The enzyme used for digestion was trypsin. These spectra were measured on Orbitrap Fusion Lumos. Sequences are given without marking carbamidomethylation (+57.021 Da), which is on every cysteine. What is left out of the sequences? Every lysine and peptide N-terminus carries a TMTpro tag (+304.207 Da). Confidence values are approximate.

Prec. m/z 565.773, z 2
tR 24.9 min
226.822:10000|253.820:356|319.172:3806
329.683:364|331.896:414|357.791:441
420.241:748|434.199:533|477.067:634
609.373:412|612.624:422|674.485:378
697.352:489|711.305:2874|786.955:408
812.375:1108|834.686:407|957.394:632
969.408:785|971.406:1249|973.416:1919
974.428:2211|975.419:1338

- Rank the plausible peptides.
  N(deam)YNDSGR 95%

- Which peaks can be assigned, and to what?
  319.172: y3+
420.241: b1+
434.199: y4+
697.352: b3+
711.305: y6+
812.375: b4+

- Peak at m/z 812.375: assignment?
  m/z: 812.375 | Ion: b4+ | Description: the first 4 residues (NYND), charge 1+